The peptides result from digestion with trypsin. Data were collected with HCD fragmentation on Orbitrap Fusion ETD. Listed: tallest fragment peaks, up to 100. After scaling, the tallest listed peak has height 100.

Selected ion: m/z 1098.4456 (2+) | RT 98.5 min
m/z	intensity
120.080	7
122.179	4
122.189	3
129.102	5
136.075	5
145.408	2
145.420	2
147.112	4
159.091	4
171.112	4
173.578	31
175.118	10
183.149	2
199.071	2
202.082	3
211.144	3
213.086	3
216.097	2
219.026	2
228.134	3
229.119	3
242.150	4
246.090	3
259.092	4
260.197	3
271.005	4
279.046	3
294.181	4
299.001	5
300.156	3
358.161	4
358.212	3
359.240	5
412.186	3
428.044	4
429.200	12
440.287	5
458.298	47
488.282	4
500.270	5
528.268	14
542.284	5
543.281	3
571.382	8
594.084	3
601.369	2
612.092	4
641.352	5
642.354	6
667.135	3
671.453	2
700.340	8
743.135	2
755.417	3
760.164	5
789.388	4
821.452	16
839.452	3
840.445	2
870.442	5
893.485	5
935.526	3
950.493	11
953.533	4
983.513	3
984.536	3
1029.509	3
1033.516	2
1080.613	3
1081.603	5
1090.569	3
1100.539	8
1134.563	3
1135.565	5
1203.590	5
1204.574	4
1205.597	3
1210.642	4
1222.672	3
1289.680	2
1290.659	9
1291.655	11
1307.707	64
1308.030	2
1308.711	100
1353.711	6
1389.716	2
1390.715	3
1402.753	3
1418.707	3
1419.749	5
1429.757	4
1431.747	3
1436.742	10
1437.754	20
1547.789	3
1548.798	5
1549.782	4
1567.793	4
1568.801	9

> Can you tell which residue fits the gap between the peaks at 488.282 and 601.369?
Difference 113.087, in line with leucine or isoleucine (L/I) (residue mass 113.084).

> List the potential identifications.
C(+45.99)C(+45.99)ESNMEPLFEGYIEALR (prob. 99%)

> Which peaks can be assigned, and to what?
- 120.08: imm F
- 136.08: imm Y
- 175.12: y(1)
- 271.01: a(2)
- 299.00: b(2)
- 358.21: int. PLF
- 359.24: y(3)
- 428.04: b(3)
- 488.28: y(4)
- 601.37: y(5)
- 612.09: b(5)-17
- 743.14: b(6)-17
- 760.16: b(6)
- 821.45: y(7)
- 950.49: y(8)
- 1210.64: y(10)
- 1289.68: y(11)-18
- 1307.71: y(11)
- 1308.71: y(11) isotope
- 1436.74: y(12)
- 1549.78: y(13)-18
- 1567.79: y(13)